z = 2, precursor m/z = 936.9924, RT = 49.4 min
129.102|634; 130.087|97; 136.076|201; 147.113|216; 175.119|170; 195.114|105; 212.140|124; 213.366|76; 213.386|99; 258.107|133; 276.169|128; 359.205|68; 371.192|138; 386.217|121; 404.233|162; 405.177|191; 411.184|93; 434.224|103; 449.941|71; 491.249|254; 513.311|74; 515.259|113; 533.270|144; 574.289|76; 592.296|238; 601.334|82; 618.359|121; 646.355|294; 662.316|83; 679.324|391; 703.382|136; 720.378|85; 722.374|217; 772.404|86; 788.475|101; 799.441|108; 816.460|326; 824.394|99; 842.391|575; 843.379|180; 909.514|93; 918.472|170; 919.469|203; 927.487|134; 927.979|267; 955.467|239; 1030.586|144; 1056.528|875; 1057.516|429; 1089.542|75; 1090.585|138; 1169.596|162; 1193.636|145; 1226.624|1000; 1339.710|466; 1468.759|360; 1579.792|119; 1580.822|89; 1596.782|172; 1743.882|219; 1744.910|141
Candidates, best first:
1. KFQELGITIYSTGGTEK as its M+1 isotope [90%]
Modifications: none; Calculated monoisotopic mass: 1870.9676 Da; Share of listed intensity explained: 75%
Peaks accounted for: 129.102 -> y1-H2O; 130.087 -> y1-NH3; 136.076 -> imm Y; 147.113 -> y1; 258.107 -> internal QE; 276.169 -> b2; 371.192 -> internal QEL; 386.217 -> b3-H2O; 404.233 -> b3; 405.177 -> internal FQE; 434.224 -> y4; 491.249 -> y5; 515.259 -> b4-H2O; 533.270 -> b4; 574.289 -> y6-H2O; 592.296 -> y6; 618.359 -> a5; 646.355 -> b5; 679.324 -> y7; 703.382 -> b6; 799.441 -> b7-NH3; 816.460 -> b7; 824.394 -> y8-H2O; 842.391 -> y8; 927.487 -> precursor-H2O^2; 927.979 -> precursor-NH3^2; 955.467 -> y9; 1030.586 -> b9; 1056.528 -> y10; 1169.596 -> y11; 1193.636 -> b10; 1226.624 -> y12; 1339.710 -> y13; 1468.759 -> y14; 1579.792 -> b15-NH3; 1596.782 -> y15; 1743.882 -> y16

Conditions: The specimen is from Maribacter sp. MAR_2009_72. The sample: strain: MAR_2009_72 (DSM 29384); material: cells; medium: HaHa_100V with 0.3 g/L casamino acids; treatment: galactose; dose: 2 g/L; time: harvest at OD600 0.25. Proteolytic enzyme: trypsin. How were the spectra acquired? On Q Exactive HF, using HCD.